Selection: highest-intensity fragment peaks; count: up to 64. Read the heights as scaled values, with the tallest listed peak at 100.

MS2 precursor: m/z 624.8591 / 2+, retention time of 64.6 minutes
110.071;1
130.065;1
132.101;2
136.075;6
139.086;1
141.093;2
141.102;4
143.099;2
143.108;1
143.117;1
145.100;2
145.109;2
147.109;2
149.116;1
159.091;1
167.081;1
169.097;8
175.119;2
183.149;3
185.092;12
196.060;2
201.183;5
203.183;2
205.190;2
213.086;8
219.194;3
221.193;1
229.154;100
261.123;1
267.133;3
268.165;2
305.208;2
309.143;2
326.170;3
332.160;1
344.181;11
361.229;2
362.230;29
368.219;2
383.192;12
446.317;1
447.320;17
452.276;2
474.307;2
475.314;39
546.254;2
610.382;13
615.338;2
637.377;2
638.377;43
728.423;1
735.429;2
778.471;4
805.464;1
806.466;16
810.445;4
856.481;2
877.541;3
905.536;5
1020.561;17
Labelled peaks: 132.101 -> y1, 136.075 -> imm. Y, 141.102 -> PA-CO internal, 169.097 -> PA internal, 185.092 -> DP-CO internal, 213.086 -> DP internal, 229.154 -> y2, 261.123 -> YP internal, 268.165 -> PAV internal, 305.208 -> tag ion, 326.170 -> y3-H2O, 332.160 -> YPA internal, 344.181 -> y3, 362.230 -> b1, 383.192 -> PAVD internal, 447.320 -> a2, 475.314 -> b2, 610.382 -> a3, 638.377 -> b3, 735.429 -> b4, 778.471 -> a5, 806.466 -> b5, 877.541 -> a6, 905.536 -> b6, 1020.561 -> b7
Candidate: (itraq8)-GIYPAVDPL - 99%
Mass error: -2.6 ppm
Bond coverage: 8 of 8
Peptide ends: one end was not made by the enzyme
Residues whose order the peaks leave open: none

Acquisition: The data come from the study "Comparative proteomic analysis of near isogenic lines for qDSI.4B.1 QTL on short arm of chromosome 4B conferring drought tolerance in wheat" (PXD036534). The sample material stems from Triticum aestivum. The sample: strain: near-isogenic line pair qDSI.4B.1-8; material: flag leaf; time: 7 days after anthesis; fraction: 8. The protein sample was treated with trypsin for digestion. Spectrometer: Q Exactive HF.